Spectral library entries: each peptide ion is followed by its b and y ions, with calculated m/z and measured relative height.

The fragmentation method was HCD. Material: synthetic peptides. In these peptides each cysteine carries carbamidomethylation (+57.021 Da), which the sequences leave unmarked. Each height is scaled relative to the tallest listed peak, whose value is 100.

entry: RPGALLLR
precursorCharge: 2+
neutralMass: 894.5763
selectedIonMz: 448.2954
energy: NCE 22
MZ: [175.119,254.161,304.698,361.240,370.245,495.304,608.388,642.430,721.472,739.482]
ab: [85,18,4,5,14,8,26,15,72,100]
annotation: ["y1","b2","b6++","b7++","y7++","b5","b6","y6","b7","y7"]

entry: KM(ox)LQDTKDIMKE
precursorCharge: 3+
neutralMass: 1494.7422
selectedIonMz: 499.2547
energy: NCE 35
MZ: [148.060,195.114,276.155,382.205,389.222,407.196,432.728,488.742,517.280,520.280,545.284,554.271,610.804,610.813,632.307,635.307,674.852,684.331,733.355,763.402,861.450,864.450,976.477,979.477,1089.561,1107.535]
ab: [100,11,35,11,5,14,40,18,3,9,13,10,8,8,27,34,3,8,6,6,2,2,4,4,2,3]
annotation: ["y1","b3++","y2","y6++","b3","y3","y7++","b8++","b4","y4","b9++","y9++","b10++","y10++","b5","y5","b11++","y11++","b6","y6","b7","y7","b8","y8","b9","y9"]

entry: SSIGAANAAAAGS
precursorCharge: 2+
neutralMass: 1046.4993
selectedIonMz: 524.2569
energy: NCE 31
MZ: [106.050,163.071,175.071,234.108,288.155,305.146,345.177,376.183,416.214,487.251,601.294,672.331,743.368,814.405,885.442]
ab: [69,100,27,22,4,12,15,5,9,11,10,32,40,30,6]
annotation: ["y1","y2","b2","y3","b3","y4","b4","y5","b5","b6","b7","b8","b9","b10","b11"]

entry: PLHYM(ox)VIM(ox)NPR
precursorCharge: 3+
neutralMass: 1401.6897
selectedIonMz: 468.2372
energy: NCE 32
MZ: [136.589,175.119,193.611,211.144,256.137,272.172,323.671,329.655,348.203,373.205,379.189,386.215,435.731,511.266,533.250,596.784,646.334,653.326,658.302,745.403,757.370,870.454,892.438,1055.501]
ab: [1,10,1,4,11,28,6,77,30,1,17,33,1,25,100,7,38,4,63,16,46,4,1,2]
annotation: ["y2++","y1","y3++","b2","b4++","y2","y5++","b5++","b3","y6++","b6++","y3","b7++","b4","y4","y9++","y5","y10++","b5","y6","b6","b7","y7","y8"]

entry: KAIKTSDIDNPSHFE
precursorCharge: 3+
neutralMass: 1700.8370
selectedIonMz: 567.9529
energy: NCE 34
MZ: [148.060,200.139,295.129,308.640,313.223,365.661,372.716,429.258,432.188,441.318,486.772,519.220,542.366,543.793,592.320,616.273,629.398,635.836,695.318,704.365,730.315,744.425,787.378,845.342,857.509,972.536,1086.579,1160.485,1261.533]
ab: [100,10,28,28,16,1,22,4,38,7,14,15,2,7,2,67,3,3,7,3,14,18,8,16,5,7,4,2,2]
annotation: ["y1","b2","y2","y5++","b3","y6++","b7++","b8++","y3","b4","b9++","y4","b5","b10++","b11++","y5","b6","b12++","y12++","b13++","y6","b7","y14++","y7","b8","b9","b10","y10","y11"]

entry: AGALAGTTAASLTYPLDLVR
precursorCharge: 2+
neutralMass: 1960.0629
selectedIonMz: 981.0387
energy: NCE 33
MZ: [129.066,175.119,200.103,313.187,384.224,387.271,712.435,875.499,976.546,1089.630,1176.662,1247.699,1318.737,1419.784,1520.832,1577.853]
ab: [11,44,67,55,24,71,99,54,79,42,89,100,65,60,20,50]
annotation: ["b2","y1","b3","b4","b5","y3","y6","y7","y8","y9","y10","y11","y12","y13","y14","y15"]

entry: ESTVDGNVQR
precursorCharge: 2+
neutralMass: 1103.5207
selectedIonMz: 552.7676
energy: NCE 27
MZ: [175.119,217.082,303.178,318.130,344.672,394.206,402.246,417.198,444.730,488.246,516.289,532.225,573.310,688.337,787.406,802.358,888.453,975.485]
ab: [7,5,10,6,1,4,6,1,5,1,5,1,38,100,21,1,13,2]
annotation: ["y1","b2","y2","b3","y6++","y7++","y3","b4","y8++","y9++","y4","b5","y5","y6","y7","b8","y8","y9"]

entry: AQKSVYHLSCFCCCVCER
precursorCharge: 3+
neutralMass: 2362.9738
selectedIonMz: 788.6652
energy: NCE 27
MZ: [110.071,175.119,200.103,304.162,407.714,442.165,464.192,514.298,563.261,595.714,723.291,775.787,844.317,883.322,925.849,1018.899,1043.353,1082.946,1190.421,1350.452,1437.484,1550.568]
ab: [10,16,36,7,9,8,16,9,10,8,19,9,31,30,15,83,45,100,21,11,44,10]
annotation: ["immonium H","y1","b2","y2","b7++","y6++","y3","b5","y4","y8++","y5","y11++","y12++","y6","y13++","y15++","y7","y16++","y8","y9","y10","y11"]

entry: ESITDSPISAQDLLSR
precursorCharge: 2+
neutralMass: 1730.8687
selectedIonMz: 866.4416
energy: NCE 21
MZ: [175.119,217.082,262.151,375.235,431.214,546.241,550.309,633.273,701.862,731.405,758.404,802.442,843.409,889.474,1099.611,1186.643,1301.670,1402.717]
ab: [12,8,20,9,12,19,19,24,29,17,23,33,20,52,100,40,32,31]
annotation: ["y1","b2","y2","y3","b4","b5","y10++","b6","y13++","y6","y14++","y7","b8","y8","y10","y11","y12","y13"]

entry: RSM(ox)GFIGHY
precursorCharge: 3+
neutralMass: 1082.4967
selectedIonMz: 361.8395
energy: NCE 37
MZ: [182.081,196.092,244.140,319.140,376.162,391.176,448.197,489.246,595.266]
ab: [69,58,76,100,57,28,92,20,12]
annotation: ["y1","b3++","b2","y2","y3","b3","b4","y4","b5"]

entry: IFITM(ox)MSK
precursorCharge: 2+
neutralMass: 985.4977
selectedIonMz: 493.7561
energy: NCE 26
MZ: [147.113,234.145,261.160,363.680,365.185,374.244,437.214,475.292,512.221,613.268,726.352,873.421]
ab: [3,2,42,4,2,2,4,1,3,30,100,37]
annotation: ["y1","y2","b2","y6++","y3","b3","y7++","b4","y4","y5","y6","y7"]

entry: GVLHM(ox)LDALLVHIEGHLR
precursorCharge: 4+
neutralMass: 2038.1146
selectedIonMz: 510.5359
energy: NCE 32
MZ: [157.097,175.119,213.135,241.645,242.142,270.181,277.641,287.828,320.851,334.183,358.545,362.709,391.697,396.240,407.240,419.919,425.262,427.215,431.238,480.772,482.283,537.314,544.968,554.276,584.647,590.654,593.856,611.326,622.342,628.349,629.375,661.372,667.360,686.888,724.410,743.430,782.387,807.937,816.948,853.424,861.469,960.537,966.508,1073.621,1079.592]
ab: [17,9,1,2,1,1,1,4,3,5,4,3,7,4,4,1,3,3,100,46,22,59,1,9,2,29,33,51,4,34,39,1,6,20,60,10,14,3,18,22,44,14,6,5,2]
annotation: ["b2","y1","y3++","y4++","y6+++","b3","b5++","y7+++","y8+++","b6++","y9+++","y6++","b7++","y10+++","b4","y11+++","y3","b8++","y7++","y8++","y4","y9++","y14+++","b5","b16+++","y15+++","y10++","y5","b17+++","y16+++","y11++","y17+++","b6","y12++","y6","y13++","b7","b15++","y14++","b8","y7","y8","b9","y9","b10"]

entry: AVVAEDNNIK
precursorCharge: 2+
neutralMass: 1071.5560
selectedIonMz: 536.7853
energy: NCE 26
MZ: [147.113,171.113,260.197,270.181,341.218,374.240,402.198,451.733,470.261,488.283,501.267,603.310,732.352,803.389,813.374,902.458,926.458]
ab: [3,68,1,27,6,1,2,37,1,5,1,16,50,100,1,89,1]
annotation: ["y1","b2","y2","b3","b4","y3","y7++","y8++","b5","y4","y9++","y5","y6","y7","b8","y8","b9"]

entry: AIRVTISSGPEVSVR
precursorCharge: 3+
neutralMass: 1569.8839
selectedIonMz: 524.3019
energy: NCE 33
MZ: [175.119,185.128,271.176,274.187,327.719,341.230,343.695,361.219,371.235,372.206,415.722,440.298,443.261,460.288,515.780,541.346,589.330,605.843,649.359,654.430,686.383,693.889,741.462,743.405,828.494,830.437,885.515,917.469,1111.611]
ab: [20,6,5,5,1,6,100,45,3,14,2,4,2,67,1,41,55,2,1,35,79,5,21,32,17,26,42,14,3]
annotation: ["y1","b2","b5++","y2","b6++","b3","y6++","y3","b7++","y7++","y8++","b4","b9++","y4","y10++","b5","y5","b12++","b13++","b6","y6","y13++","b7","y7","b8","y8","b9","y9","b11"]